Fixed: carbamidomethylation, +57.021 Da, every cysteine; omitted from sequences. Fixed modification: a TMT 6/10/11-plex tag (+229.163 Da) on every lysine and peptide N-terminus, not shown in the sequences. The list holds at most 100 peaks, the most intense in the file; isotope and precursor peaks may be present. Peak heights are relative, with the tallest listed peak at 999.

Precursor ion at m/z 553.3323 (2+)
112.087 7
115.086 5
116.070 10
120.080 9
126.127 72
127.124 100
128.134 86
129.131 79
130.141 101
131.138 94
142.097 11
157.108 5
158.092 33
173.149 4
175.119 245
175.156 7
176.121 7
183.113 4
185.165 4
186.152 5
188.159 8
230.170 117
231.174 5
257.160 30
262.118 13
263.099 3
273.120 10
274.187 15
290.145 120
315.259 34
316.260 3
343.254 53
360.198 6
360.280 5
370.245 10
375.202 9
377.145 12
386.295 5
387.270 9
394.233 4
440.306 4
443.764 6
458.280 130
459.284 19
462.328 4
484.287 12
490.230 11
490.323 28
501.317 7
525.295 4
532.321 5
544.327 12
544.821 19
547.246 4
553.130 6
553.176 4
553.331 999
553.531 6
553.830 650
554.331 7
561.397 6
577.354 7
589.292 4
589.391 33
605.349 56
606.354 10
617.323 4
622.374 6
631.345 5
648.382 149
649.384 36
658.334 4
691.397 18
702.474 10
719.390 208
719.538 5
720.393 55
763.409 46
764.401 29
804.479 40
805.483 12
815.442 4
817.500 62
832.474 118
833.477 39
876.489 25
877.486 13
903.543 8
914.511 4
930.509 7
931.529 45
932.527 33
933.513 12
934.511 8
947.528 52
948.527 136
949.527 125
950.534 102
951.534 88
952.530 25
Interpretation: LDFNLVR
Estimated confidence: almost certain
Could also be: -
Modified residues: only the fixed ones
Molecular formula: C48[13C]4H85N12[15N]O13
Calculated mass: 1104.6494 Da
Precursor error: +0.6 ppm
Matched intensity: 77%
Bond coverage: 6 of 6
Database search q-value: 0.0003
Species: Mus musculus
Ions assigned: y1+ +R (175.119), y2+ +V (274.187), y3+ +L (387.270), y4+ +N (501.317), y5+ +F (648.382), y6+ +D (763.409), b1+ +L (343.254), b2+ +D (458.280), b3+ +F (605.349), b4+ +N (719.390), b5+ +L (832.474), y1-H2O+ (157.108), y1-NH3+ (158.092), y2-NH3+ (257.160), y3-NH3+ (370.245), y4-NH3+ (484.287), b5-NH3+ (815.442), b6-NH3+ (914.511), a1+ (315.259), a3+ (577.354), a4+ (691.397), a5+ (804.479), p-H2O++ (544.327), p-NH3++ (544.821), p++ (553.331), int. FN (262.118), int. FNL (375.202), int. DFN (377.145), int. DFNL (490.230), Imm-R-NH3 (112.087), Imm-F (120.080), tag ion (230.170), reporter ion (126.127), reporter ion (127.124), reporter ion (128.134), reporter ion (129.131), reporter ion (130.141), reporter ion (131.138), y1+ isotope (176.121), tag ion isotope (231.174), a1+ isotope (316.260), b2+ isotope (459.284), p++ isotope (553.830), p++ 2nd isotope (554.331), b3+ isotope (606.354), y5+ isotope (649.384), b4+ isotope (720.393), a5+ isotope (805.483), b5+ isotope (833.477)

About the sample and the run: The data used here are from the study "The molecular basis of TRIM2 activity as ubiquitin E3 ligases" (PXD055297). Organisms in this study: Homo sapiens and Mus musculus. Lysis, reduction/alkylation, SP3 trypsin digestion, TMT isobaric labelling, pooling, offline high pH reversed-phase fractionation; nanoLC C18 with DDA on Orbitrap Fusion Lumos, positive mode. Conditions of this sample: method: TMT isobaric labelling, high pH reversed-phase fractionation, nanoLC-MS/MS DDA; fraction: fraction 3. Proteins were digested with trypsin. Fragmentation was done with HCD.